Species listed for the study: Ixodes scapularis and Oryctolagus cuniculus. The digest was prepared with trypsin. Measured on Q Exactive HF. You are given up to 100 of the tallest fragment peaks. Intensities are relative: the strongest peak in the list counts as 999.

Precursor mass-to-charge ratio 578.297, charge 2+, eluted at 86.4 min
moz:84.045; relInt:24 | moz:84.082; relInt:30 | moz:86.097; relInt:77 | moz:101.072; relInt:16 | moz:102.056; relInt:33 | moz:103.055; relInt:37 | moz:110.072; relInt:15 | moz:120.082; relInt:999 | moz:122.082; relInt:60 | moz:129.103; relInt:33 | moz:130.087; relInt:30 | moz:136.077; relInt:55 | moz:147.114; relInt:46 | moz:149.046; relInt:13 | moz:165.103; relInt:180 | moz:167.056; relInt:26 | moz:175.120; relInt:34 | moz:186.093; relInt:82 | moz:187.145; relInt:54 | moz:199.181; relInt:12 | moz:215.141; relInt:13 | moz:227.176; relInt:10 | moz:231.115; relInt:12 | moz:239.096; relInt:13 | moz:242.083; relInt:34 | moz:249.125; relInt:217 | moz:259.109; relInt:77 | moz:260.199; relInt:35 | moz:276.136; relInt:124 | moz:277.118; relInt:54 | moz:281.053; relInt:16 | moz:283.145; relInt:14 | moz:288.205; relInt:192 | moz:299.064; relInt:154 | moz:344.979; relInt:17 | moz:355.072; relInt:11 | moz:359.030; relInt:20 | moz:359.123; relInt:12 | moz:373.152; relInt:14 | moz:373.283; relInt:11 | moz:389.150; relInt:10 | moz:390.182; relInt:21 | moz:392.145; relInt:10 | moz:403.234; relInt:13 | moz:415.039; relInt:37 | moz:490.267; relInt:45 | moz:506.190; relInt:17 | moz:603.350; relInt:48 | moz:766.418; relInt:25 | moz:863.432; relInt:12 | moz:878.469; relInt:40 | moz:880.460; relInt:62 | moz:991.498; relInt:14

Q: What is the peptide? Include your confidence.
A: FQNYLSDLR
Confidence in the match: 0.99

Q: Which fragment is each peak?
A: 84.045 [imm. Q-NH3], 86.097 [imm. L/I], 101.072 [imm. Q], 120.082 [imm. F], 136.077 [imm. Y], 175.120 [y1], 259.109 [b2-NH3], 276.136 [b2], 288.205 [y2], 373.152 [b3-NH3], 390.182 [b3], 403.234 [y3], 490.267 [y4], 603.350 [y5], 766.418 [y6], 863.432 [y7-NH3], 880.460 [y7], 991.498 [y8-NH3]

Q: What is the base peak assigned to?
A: The m/z 120.082 peak is imm. F, meaning the immonium ion of phenylalanine.